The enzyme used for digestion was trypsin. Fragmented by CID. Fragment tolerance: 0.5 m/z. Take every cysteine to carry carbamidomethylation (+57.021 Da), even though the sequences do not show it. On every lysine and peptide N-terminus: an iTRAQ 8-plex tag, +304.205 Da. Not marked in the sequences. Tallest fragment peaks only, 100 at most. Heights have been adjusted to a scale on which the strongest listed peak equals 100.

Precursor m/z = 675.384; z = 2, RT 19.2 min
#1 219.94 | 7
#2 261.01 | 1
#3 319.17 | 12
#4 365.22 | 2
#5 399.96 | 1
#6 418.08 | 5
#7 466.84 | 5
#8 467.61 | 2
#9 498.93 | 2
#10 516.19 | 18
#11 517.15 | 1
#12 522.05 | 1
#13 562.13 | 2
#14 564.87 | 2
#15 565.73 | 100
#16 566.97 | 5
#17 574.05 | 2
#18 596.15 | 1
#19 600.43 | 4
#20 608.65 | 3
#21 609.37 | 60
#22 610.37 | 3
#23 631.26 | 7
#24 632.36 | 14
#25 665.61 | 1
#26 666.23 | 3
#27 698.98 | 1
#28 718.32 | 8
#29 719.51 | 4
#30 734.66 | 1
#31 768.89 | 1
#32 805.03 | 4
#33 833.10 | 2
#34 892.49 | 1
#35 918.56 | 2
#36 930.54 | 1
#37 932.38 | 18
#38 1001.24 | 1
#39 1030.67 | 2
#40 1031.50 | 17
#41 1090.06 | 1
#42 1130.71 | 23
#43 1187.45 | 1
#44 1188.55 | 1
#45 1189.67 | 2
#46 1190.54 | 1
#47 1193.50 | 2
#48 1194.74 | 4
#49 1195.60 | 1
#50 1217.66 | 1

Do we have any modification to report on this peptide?
None to report.

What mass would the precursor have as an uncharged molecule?
1348.753 Da. Working: subtract the proton mass 1.00728 from the m/z, then multiply by 2.

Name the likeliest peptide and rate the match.
DLVSGGVVVSN
Certainty: high
Other possibilities: none in contention

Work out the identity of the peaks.
mz,ion
219.94,y2
319.17,y3
418.08,y4
516.19,b2-NH3
574.05,y6
631.26,y7
632.36,b3
666.23,precursor-H2O 2+
718.32,y8
932.38,b7
1031.50,b8
1130.71,b9
1189.67,a10

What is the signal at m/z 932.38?
m/z 932.38 is labelled b7, which refers to the first 7 residues (DLVSGGV), charge 1+.